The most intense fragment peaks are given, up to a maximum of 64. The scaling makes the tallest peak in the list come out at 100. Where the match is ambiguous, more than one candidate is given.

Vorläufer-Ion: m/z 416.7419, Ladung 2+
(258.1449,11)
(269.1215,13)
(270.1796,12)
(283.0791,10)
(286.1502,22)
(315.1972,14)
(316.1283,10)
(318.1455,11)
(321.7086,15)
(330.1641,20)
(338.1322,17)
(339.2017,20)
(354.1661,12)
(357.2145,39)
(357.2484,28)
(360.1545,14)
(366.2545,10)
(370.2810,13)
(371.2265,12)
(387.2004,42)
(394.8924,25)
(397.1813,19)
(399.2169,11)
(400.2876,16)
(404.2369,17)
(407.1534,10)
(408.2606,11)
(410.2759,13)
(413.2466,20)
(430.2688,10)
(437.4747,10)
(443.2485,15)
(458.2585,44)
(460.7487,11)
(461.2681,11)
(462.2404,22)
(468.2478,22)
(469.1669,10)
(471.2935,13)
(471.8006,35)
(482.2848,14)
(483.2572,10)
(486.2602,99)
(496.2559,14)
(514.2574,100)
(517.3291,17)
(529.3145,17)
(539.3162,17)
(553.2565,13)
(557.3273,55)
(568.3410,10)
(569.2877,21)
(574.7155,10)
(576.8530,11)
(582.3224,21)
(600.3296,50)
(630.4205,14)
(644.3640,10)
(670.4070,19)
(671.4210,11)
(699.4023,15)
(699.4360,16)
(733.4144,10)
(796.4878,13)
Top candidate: VKSIEISG
Confidence: medium
Other contenders: none close
Observed mass: 831.469 Da
Ion assignments: y3-H2O at 258.1449; b3 at 315.1972; b4-H2O at 410.2759; b5-H2O at 539.3162; b5 at 557.3273; b6 at 670.4070; y7 at 733.4144

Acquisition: Spectrometer: timsTOF Pro.